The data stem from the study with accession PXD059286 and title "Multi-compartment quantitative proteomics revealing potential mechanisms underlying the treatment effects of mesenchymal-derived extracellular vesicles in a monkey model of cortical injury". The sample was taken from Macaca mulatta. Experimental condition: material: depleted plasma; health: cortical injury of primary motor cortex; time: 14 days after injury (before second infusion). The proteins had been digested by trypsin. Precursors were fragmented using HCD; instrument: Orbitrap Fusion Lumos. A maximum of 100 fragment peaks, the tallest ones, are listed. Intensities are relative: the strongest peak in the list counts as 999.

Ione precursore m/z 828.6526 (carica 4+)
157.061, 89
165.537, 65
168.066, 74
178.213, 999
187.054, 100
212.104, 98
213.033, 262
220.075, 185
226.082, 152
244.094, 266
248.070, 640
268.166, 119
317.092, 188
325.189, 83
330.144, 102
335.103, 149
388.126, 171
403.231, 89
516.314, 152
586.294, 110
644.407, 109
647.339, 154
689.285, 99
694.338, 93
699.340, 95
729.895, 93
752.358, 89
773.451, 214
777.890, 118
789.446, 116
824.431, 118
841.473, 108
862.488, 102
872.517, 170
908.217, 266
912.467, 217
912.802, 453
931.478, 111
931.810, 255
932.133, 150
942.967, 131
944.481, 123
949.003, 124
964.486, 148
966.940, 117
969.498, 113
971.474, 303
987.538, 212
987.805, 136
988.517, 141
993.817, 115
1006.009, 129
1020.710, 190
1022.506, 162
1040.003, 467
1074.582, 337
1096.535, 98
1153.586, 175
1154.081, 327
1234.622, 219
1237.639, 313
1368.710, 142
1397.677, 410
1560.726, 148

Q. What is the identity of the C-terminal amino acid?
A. K, that is, lysine.

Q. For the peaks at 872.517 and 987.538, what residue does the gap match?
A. The separation is 115.021, consistent with aspartate (D) at residue mass 115.027.

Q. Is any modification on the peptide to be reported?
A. The answer is yes: carbamidomethylation on C2 and carbamidomethylation on C19.

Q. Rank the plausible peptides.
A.
- SC[Carbamidomethyl]SANGPGLYLIHGPNLYC[Carbamidomethyl]YSDVEKLNAAK: near certain

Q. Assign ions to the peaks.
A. 248.070 b2, 1040.003 y18²⁺, 912.802 y24³⁺ M+1, 1397.677 y12, 1074.582 y10, 1237.639 y11, 971.474 y17²⁺, 931.810 y25³⁺ M+1, 1234.622 y21²⁺, 912.467 y24³⁺, 773.451 y7, 987.538 y9, 317.092 b3-H2O, 220.075 a2, 388.126 b4-H2O, 872.517 y8, 516.314 y5, 335.103 b3, 1560.726 y13, 942.967 y16²⁺, 268.166 int PGL, 969.498 y26³⁺, 931.478 y25³⁺, 644.407 y6, 330.144 int SANG, 1096.535 y19²⁺, 212.104 int PN, 699.340 y12²⁺, 403.231 y4, 325.189 int PNL

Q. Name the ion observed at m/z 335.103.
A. m/z 335.103 is identified as b3, representing the first 3 residues (SCS), charge 1+.